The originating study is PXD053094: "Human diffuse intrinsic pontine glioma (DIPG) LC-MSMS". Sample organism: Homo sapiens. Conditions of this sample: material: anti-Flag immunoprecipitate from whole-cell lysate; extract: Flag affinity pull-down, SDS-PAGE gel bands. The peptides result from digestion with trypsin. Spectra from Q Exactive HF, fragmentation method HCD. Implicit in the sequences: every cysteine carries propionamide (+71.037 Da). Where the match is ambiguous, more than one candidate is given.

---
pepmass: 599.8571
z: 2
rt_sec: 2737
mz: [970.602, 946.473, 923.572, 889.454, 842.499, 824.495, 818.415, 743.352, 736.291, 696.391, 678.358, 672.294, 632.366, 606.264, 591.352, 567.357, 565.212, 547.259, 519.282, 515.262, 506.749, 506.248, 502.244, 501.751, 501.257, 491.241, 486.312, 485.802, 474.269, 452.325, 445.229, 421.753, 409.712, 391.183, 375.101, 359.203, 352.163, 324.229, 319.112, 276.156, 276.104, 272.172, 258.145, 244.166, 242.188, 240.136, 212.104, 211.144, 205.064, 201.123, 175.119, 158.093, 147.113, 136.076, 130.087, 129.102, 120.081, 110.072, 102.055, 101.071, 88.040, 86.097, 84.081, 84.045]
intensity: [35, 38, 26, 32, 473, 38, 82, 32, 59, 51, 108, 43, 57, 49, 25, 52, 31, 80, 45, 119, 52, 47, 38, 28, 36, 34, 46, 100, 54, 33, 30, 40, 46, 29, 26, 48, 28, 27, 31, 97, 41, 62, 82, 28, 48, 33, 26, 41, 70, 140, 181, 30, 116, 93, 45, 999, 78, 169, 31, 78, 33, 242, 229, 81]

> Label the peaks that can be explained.
| m/z | ion |
|---|---|
| 84.05 | E-H2O immonium |
| 84.08 | K-NH3 immonium |
| 86.10 | L/I immonium |
| 88.04 | a1+ |
| 102.06 | E immonium |
| 129.10 | y1-H2O+ |
| 130.09 | y1-NH3+ |
| 147.11 | y1+ |
| 201.12 | a2+ |
| 258.15 | y2-H2O+ |
| 276.16 | y2+ |
| 324.23 | internal-PII |
| 391.18 | y3+ |
| 421.75 | y7++ |
| 452.33 | internal-IKPI |
| 485.80 | y8++ |
| 502.24 | y4-NH3+ |
| 519.28 | y4+ |
| 567.36 | b5+ |
| 591.35 | p-NH3++ |
| 632.37 | y5+ |
| 696.39 | internal-PIIKDE |
| 824.50 | y7-H2O+ |
| 842.50 | y7+ |
| 923.57 | b8+ |
| 970.60 | y8+ |

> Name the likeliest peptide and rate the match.
DIKPIIKDEK - high

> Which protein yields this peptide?
Scaffold attachment factor B2 (SAFB2, Q14151), residues 389 to 398.

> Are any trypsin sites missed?
Count: 1. Location: after K7.

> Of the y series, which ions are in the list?
y1, y2, y3, y4, y5, y7 and y8.